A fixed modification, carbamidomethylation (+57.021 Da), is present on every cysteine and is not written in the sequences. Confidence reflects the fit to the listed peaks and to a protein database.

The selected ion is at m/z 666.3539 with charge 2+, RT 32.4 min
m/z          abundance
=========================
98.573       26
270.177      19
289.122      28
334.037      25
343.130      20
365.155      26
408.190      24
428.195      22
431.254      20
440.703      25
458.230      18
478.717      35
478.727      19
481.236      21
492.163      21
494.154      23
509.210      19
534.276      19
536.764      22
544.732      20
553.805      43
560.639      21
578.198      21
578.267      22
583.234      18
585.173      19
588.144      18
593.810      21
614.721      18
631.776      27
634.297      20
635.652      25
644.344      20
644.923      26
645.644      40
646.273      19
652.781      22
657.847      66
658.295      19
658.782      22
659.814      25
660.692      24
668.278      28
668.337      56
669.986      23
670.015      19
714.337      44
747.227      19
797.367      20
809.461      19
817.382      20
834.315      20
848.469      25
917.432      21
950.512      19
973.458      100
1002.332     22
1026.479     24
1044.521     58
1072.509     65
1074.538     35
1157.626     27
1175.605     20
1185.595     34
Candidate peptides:
1. RPETTETTGVIK [98%]
PTMs: none
Formula: C56H98N16O21
Calculated monoisotopic mass: 1330.7092 Da
Error: -12.0 ppm
Bonds covered: 7 of 11
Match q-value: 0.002
Measured neutral mass: 1330.693 Da
Order taken from the database: P2-T4, T5-E6, T8-G9
Annotated peaks: b7^2 (408.190); b9-17^2 (478.717); b10^2 (536.764); prec-17^2 (657.847); b6 (714.337); b7-18 (797.367); y8 (848.469); b9 (973.458); a10 (1044.521); b10 (1072.509); y11 (1175.605); b11 (1185.595)

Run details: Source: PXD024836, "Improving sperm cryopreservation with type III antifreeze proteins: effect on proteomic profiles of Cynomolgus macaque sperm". The peptides come from proteins digested with trypsin. The experiment used timsTOF Pro as its mass spectrometer.